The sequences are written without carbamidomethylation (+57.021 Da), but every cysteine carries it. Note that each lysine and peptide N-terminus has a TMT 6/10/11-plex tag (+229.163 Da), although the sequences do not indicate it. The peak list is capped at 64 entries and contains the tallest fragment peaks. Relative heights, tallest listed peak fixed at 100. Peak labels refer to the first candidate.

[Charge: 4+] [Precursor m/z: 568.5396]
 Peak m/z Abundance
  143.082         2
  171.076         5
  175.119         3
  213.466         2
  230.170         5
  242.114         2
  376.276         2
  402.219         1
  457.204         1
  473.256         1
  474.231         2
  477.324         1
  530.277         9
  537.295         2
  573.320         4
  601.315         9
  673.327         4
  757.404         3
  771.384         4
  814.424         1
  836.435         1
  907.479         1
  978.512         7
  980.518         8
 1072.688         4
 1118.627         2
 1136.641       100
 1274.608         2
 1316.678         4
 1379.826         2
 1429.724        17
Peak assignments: 175.119 -> y1+, 230.170 -> tag ion, 242.114 -> internal-GAP[+15.9949], 402.219 -> b2+, 457.204 -> y4-NH3+, 473.256 -> b3+, 474.231 -> y4+, 530.277 -> b4+, 573.320 -> a5+, 601.315 -> b5+, 673.327 -> y7+, 757.404 -> internal-P[+15.9949]GGKGD, 771.384 -> b7+, 1316.678 -> y12+, 1429.724 -> y13+
Best candidate: GDAGAP[+15.9949]GAP[+15.9949]GGKGDAGAP[+15.9949]GER [0.75]
Observed mass: 2270.129 Da

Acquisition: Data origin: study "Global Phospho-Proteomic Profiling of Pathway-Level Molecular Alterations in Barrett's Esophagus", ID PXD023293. The biological source of the sample is Homo sapiens. The sample: material: esophageal biopsy; multiplexed: Barrett's esophagus, paired adjacent normal and non-Barrett's control biopsies. Enzyme used for proteolysis: trypsin. Instrument = Q Exactive HF-X. Charge deconvolution was applied to those fragments whose charge was readable.